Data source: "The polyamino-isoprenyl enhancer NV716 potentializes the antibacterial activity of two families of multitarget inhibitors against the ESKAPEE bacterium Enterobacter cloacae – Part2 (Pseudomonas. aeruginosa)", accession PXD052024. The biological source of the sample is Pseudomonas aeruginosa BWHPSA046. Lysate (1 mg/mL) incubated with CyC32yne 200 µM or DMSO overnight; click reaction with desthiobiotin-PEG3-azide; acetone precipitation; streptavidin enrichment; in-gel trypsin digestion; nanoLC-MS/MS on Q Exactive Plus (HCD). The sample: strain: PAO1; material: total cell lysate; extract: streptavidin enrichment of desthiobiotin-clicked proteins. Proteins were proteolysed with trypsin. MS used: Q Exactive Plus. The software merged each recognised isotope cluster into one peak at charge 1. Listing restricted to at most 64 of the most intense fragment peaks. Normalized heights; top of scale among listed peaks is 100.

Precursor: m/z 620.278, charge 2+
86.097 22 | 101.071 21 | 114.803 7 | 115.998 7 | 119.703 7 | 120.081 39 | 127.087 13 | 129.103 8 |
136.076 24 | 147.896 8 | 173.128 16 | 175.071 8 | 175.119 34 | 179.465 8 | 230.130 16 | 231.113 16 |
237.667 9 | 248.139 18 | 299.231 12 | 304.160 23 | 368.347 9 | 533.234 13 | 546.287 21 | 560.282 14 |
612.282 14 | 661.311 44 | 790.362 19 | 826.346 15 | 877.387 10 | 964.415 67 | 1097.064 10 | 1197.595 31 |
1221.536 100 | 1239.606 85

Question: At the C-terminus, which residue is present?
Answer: R = arginine.

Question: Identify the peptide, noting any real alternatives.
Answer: QFSSEDLEER (confidence 99%)

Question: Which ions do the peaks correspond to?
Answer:
86.097 → imm L/I
101.071 → a1
120.081 → imm F
175.071 → int(SS)
175.119 → y1
248.139 → a2
304.160 → y2
546.287 → y4
661.311 → y5
790.362 → y6
877.387 → y7
964.415 → y8

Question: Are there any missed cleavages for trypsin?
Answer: No.

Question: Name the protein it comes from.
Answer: Chromosome partitioning protein ParA (ALP65_00412, A0A0C6EQT6), residues 370 to 379; it is shared, with other genes numbering 6.